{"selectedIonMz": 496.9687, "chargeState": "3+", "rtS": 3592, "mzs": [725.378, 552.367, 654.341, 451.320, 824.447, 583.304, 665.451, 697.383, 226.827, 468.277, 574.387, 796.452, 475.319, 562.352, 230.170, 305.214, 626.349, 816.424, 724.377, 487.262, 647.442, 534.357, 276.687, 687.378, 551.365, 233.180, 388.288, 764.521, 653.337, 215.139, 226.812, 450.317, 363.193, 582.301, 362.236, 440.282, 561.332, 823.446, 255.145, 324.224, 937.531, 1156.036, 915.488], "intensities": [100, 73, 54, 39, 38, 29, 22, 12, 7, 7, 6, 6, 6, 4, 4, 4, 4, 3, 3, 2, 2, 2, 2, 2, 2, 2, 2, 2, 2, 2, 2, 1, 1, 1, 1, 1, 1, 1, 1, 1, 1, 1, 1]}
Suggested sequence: [TMTpro]-YDAAVITK[TMTpro] (prob. 99%)
PTMs: a TMTpro tag on the N-terminus and a TMTpro tag on K8 | Molecular formula: C56[13C]14H115N11[15N]4O19 | Calculated monoisotopic mass: 1487.8845 Da | Intensity explained: 87% | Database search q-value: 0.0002 | Measured neutral mass: 1487.884 Da
Fragment matches: internal IT at 215.14 | y2^2 at 276.69 | whole tag at 305.21 | y3-H2O^2 at 324.22 | a1 at 440.28 | y1 at 451.32 | b1 at 468.28 | y2-H2O at 534.36 | y2 at 552.37 | b2 at 583.30 | a3 at 626.35 | y3-H2O at 647.44 | b3 at 654.34 | y3 at 665.45 | a4 at 697.38 | b4 at 725.38 | y4 at 764.52 | a5 at 796.45 | b5 at 824.45 | b6 at 937.53
Probable second peptide in the scan: [TMTpro]-GIVVESIQSPR (3+), giving b2 at 475.32 | y4 at 487.26 | b3 at 574.39 | y6 at 687.38 | y7 at 816.42 | y8 at 915.49

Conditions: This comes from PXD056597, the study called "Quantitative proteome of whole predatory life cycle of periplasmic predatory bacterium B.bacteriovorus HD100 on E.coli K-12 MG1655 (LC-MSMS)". The biological material was derived from Bdellovibrio bacteriovorus HD100. Experimental condition: strain: HD100 and K-12 MG1655; material: cell pellet; genotype: wild type; medium: Ca/HEPES buffer. Digestion was done with trypsin. Spectra from Orbitrap Fusion Lumos.